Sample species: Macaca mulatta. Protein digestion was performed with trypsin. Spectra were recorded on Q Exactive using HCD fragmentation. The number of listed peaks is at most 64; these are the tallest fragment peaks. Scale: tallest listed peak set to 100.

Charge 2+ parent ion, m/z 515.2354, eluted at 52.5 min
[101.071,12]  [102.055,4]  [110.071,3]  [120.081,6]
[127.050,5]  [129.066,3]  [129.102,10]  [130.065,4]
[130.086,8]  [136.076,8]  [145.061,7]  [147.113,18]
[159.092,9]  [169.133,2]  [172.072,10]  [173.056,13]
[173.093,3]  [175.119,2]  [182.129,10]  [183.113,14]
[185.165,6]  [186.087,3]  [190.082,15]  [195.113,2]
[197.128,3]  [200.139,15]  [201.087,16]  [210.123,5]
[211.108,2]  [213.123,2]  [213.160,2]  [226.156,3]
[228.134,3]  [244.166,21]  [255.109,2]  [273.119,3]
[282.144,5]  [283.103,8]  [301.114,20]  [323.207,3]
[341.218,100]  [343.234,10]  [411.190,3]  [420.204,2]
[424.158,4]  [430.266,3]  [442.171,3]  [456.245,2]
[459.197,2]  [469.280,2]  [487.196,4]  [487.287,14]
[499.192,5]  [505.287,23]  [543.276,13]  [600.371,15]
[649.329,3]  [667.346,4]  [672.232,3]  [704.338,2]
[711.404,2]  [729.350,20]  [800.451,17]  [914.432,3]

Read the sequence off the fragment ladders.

Precursor neutral mass is 1028.456 Da (m/z 515.2354, charge state 2+).

y series | from C-terminus | start H2O + H+ (19.018):
y1 147.113: +128.095 = K
y2 244.166: +97.053 = P
y3 341.218: +97.052 = P
y4 456.245: +115.027 = D
y5 543.276: +87.031 = S
y6 729.350: +186.074 = W
y8 914.432: +185.082 = a gap that may be A + N, or G + Q (this step gives no order)
From the final y ion to the whole peptide (MH+): 115.03 = perhaps D

Reading the b ions from the N-terminus, with a proton (1.007) as the start:
b2 173.056: +172.049 = a gap that may be D + G (this step gives no order)
b3 301.114: +128.058 = Q
b4 487.196: +186.082 = W

Across the two ladders, b 173.056 to the complement of y 914.432: 57.02 = G

So far the sequence reads {115.03}GQWSDPPK, with masses in place of the unread parts.

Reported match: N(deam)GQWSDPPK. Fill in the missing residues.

115.03 = N(deam) (calculated 115.027)
Calculated mass 1028.456 Da; observed 1028.456 Da.

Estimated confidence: secure, 99%
Ion assignments: imm(Q) at 101.071 | y1-H2O at 129.102 | y1-NH3 at 130.086 | a2 at 145.061 | y1 at 147.113 | imm(W) at 159.092 | b2 at 173.056 | int GQ at 186.087 | int PP at 195.113 | y2-H2O at 226.156 | y2 at 244.166 | a3 at 273.119 | b3-H2O at 283.103 | b3 at 301.114 | y3-H2O at 323.207 | y3 at 341.218 | y7-H2O++ at 420.204 | y4 at 456.245 | a4 at 459.197 | b4 at 487.196 | y5 at 543.276 | b6-NH3 at 672.232 | y6 at 729.350 | y8 at 914.432